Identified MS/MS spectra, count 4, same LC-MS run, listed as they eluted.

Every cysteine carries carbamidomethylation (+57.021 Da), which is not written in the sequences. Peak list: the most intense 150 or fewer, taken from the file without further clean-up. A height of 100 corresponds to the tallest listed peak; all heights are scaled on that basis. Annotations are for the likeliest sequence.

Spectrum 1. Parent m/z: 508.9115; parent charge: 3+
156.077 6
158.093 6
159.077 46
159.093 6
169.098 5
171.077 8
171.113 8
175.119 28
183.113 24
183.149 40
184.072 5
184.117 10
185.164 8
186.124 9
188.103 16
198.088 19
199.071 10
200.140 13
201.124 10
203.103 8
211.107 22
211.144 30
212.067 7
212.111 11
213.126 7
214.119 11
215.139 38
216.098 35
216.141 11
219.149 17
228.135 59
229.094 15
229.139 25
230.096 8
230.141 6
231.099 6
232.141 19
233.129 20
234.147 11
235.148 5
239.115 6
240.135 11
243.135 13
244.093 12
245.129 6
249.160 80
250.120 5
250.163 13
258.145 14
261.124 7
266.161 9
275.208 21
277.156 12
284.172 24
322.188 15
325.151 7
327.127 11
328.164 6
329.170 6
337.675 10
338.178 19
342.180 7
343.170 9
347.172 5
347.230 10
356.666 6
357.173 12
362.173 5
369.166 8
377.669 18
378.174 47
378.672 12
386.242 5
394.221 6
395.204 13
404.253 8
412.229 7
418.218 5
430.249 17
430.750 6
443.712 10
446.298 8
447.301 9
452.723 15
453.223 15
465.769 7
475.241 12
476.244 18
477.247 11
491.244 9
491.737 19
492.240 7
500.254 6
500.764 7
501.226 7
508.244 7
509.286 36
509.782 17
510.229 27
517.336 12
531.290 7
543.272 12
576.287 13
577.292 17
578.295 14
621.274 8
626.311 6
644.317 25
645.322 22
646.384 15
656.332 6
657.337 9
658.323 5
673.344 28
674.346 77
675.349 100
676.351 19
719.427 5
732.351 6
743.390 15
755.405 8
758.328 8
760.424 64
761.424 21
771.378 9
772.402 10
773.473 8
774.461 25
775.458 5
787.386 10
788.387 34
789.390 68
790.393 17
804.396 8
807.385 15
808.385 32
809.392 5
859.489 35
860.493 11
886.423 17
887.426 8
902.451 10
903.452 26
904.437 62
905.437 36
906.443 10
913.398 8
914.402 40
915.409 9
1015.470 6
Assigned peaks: y2 (284.172) | y3 (412.229) | y4 (543.272) | y5 (644.317) | y6 (807.385) | y7 (904.437) | y7++ (452.723) | b2 (277.156) | y2-H2O (266.161) | y3-H2O (394.221) | y3-NH3 (395.204) | y5-H2O (626.311) | y7-H2O (886.423) | y7-H2O++ (443.712) | y8-H2O (1015.470) | a2 (249.160) | a2 M+1 (250.163) | y7++ M+1 (453.223) | y7-H2O M+1 (887.426) | y7 M+1 (905.437) | y7 M+2 (906.443)
Call: YINTEPYTMQHK (fairly confident)
Protein: Mitochondrial cardiolipin hydrolase (A0A8R2ASF6) | Position in protein: 121-132
Probably co-isolated: LNNPTGGWR (2+), giving y1 (175.119) | b2 (228.135) | b3 (342.180) | y3 (418.218) | y4 (475.241) | y5 (576.287) | y6 (673.344) | y7 (787.386)

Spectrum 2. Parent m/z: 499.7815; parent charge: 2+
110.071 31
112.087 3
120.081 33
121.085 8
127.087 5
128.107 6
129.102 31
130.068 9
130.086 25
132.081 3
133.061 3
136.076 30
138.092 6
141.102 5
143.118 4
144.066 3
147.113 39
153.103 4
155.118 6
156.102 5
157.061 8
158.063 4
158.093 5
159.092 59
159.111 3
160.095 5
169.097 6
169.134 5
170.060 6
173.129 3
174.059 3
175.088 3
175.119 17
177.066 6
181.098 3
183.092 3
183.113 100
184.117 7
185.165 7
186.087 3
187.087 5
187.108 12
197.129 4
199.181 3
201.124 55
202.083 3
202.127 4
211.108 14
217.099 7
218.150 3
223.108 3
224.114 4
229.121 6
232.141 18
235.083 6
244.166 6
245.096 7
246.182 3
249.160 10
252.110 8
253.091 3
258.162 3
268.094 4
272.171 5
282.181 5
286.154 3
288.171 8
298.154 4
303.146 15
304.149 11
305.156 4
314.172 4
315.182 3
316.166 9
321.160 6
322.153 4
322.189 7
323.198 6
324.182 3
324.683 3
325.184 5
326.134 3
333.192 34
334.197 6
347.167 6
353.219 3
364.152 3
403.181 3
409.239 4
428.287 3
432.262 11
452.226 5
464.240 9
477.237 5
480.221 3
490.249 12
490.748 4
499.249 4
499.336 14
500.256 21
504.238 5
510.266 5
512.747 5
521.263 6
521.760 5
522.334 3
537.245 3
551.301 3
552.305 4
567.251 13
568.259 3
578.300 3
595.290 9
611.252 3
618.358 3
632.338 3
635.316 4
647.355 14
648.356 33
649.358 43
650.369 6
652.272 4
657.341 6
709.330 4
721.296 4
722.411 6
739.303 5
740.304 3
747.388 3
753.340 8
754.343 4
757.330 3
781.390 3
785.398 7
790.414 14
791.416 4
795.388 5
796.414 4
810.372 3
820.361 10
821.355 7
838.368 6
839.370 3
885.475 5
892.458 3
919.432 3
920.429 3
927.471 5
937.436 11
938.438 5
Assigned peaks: y1 (147.113) | y2 (246.182) | y4 (522.334) | y6 (722.411) | y7 (885.475) | b4 (477.237) | y1-H2O (129.102) | y1-NH3 (130.086) | a2 (249.160) | Imm-Y (136.076)
Call: IYAEIYVK (fairly confident)
Protein: Trafficking protein particle complex subunit (692910, Q2F5V3) | Position in protein: 100-107

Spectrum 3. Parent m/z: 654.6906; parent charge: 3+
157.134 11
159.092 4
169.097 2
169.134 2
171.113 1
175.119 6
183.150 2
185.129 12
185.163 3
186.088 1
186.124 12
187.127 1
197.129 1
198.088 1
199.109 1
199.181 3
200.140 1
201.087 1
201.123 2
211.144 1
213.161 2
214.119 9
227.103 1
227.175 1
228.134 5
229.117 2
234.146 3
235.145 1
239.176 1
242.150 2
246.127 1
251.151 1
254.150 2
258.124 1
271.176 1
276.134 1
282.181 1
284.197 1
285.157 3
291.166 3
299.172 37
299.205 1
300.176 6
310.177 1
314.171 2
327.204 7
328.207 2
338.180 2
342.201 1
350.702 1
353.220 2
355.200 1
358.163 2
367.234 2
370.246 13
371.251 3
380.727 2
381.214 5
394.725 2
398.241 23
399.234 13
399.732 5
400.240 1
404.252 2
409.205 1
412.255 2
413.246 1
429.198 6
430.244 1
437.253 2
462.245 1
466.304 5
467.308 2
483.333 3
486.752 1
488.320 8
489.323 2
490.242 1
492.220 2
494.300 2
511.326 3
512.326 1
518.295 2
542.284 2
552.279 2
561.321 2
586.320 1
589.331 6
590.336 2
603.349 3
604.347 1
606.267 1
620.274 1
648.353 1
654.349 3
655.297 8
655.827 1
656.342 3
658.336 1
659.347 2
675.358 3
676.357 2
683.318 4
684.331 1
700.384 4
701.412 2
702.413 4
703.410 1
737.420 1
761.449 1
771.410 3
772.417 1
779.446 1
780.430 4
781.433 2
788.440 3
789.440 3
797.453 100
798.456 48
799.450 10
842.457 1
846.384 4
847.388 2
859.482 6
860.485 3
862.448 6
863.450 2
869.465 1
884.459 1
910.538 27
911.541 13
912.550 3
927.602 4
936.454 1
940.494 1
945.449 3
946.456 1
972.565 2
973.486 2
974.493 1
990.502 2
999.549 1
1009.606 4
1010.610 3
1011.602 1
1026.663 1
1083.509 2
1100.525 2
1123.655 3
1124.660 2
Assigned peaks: y2 (234.146) | y3 (291.166) | y4 (404.252) | y5 (518.295) | y6 (589.331) | y7 (702.413) | y8 (862.448) | y9 (990.502) | b4 (462.245) | b5 (561.321) | b6 (675.358) | b6++ (338.180) | b7 (788.440) | b7++ (394.725) | b8 (859.482) | b8++ (430.244) | b9 (972.565) | y9-NH3 (973.486) | y9-H2O++ (486.752) | b6-NH3 (658.336) | b7-NH3 (771.410) | b8-NH3 (842.457) | y6 M+1 (590.336) | b6 M+1 (676.357) | y7 M+1 (703.410) | b7-NH3 M+1 (772.417) | b7 M+1 (789.440) | b8 M+1 (860.485) | y8 M+1 (863.450) | y9-NH3 M+1 (974.493)
Call: NPIHVNLALQCIANIGSK (fairly confident)
Protein: AP-2 complex subunit alpha (101739513, A0A8R1WR37) | Position in protein: 123-140
Probably co-isolated: ALNVLPPDVLTR (2+), giving y1 (175.119) | b2 (185.129) | b3 (299.172) | b4 (398.241) | y4 (488.320) | b5 (511.326) | y5 (603.349) | y7 (797.453) | y8 (910.538) | y9 (1009.606) | y10 (1123.655)

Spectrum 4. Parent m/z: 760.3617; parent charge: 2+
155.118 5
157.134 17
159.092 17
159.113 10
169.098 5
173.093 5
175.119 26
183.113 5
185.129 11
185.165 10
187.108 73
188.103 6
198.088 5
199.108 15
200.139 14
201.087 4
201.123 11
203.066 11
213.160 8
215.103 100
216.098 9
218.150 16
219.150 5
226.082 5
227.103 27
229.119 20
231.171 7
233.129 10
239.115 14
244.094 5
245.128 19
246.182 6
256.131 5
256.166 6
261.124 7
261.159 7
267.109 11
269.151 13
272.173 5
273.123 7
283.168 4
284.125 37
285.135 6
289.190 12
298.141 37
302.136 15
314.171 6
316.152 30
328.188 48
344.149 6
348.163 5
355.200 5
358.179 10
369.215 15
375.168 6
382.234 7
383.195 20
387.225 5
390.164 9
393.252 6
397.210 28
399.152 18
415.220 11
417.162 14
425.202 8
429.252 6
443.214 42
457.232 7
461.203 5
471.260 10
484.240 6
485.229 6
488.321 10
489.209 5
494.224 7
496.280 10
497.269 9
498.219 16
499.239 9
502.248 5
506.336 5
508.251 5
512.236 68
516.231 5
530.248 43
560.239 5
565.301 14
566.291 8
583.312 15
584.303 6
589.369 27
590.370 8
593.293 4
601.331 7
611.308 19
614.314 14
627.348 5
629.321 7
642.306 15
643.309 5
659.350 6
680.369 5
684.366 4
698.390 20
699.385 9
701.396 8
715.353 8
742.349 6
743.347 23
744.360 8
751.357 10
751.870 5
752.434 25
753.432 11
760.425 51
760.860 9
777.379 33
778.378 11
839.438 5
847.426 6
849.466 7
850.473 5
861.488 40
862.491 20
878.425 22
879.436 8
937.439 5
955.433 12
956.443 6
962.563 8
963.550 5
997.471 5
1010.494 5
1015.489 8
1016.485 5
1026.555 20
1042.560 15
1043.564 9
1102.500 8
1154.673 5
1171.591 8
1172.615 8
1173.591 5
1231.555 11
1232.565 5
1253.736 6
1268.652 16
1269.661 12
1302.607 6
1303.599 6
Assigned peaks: y2 (218.150) | y3 (289.190) | y5 (565.301) | y7 (777.379) | y8 (878.425) | y9 (1015.489) | y9++ (508.251) | b3 (358.179) | b5 (642.306) | b6 (743.347) | b8 (955.433) | b9 (1102.500) | b10 (1231.555) | y2-H2O (200.139) | y2-NH3 (201.123) | y9-H2O (997.471) | y9-H2O++ (499.239) | a5 (614.314) | a6 (715.353) | parent-H2O++ (751.357) | b5 M+1 (643.309) | y7 M+1 (778.378) | y8 M+1 (879.436) | b8 M+1 (956.443) | y9 M+1 (1016.485) | b10 M+1 (1232.565)
Call: [-17.0265]-QFVFHTPDFEAAK (fairly confident)

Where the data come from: organism=Bombyx mori. The sample: material: whole animal; time: egg, freshly laid (white); stage: egg. The peptides come from proteins digested with trypsin. Acquired on Orbitrap Exploris 480 with HCD.